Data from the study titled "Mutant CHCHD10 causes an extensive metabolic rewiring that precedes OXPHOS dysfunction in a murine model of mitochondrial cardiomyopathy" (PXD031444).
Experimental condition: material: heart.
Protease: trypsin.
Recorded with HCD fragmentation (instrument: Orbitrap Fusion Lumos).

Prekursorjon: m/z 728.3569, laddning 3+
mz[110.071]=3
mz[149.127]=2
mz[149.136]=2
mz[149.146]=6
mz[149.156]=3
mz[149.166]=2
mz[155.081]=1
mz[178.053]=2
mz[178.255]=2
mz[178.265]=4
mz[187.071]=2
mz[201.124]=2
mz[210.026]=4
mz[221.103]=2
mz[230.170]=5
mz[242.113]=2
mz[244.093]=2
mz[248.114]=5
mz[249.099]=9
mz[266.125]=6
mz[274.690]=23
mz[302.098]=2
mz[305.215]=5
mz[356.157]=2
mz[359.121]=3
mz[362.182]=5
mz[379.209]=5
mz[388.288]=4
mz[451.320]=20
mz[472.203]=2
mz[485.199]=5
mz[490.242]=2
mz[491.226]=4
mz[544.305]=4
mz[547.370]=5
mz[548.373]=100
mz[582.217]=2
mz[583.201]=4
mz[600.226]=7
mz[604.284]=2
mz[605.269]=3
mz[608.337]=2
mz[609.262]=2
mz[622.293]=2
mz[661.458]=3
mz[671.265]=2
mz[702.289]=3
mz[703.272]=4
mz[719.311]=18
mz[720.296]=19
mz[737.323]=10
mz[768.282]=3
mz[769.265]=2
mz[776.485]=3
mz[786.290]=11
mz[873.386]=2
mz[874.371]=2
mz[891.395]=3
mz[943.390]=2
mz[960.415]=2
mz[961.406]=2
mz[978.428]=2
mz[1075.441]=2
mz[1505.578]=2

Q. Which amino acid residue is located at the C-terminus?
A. K, lysine.

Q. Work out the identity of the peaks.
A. 451.32: y1 +K[TMTpro]; 548.37: y2 +P; 274.69: y2++; 661.46: y3 +I; 776.49: y4 +D; 266.13: b2 +QH; 379.21: b3 +L; 622.29: b5 +EN; 737.32: b6 +D; 891.40: b8 +PG; 978.43: b9 +S; 248.11: b2-H2O; 249.10: b2-NH3; 362.18: b3-NH3; 490.24: b4-H2O; 491.23: b4-NH3; 604.28: b5-H2O; 605.27: b5-NH3; 719.31: b6-H2O; 720.30: b6-NH3; 873.39: b8-H2O; 874.37: b8-NH3; 960.42: b9-H2O; 961.41: b9-NH3; 1075.44: b10-NH3; 1505.58: b14-NH3; 155.08: PG internal; 187.07: DA internal; 242.11: PGS internal; 244.09: EN internal; 302.10: DAD internal; 356.16: PGSN internal; 359.12: END internal; 472.20: LEND internal; 485.20: PGSNE internal; 600.23: PGSNED internal; 110.07: imm(H); 305.22: tag ion

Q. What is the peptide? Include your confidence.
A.
1) QHLENDPGSNEDADIPK[TMTpro] (prob. 0.99)

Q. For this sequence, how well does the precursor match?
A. The error is +1.2 ppm, given a calculated m/z of 728.3560.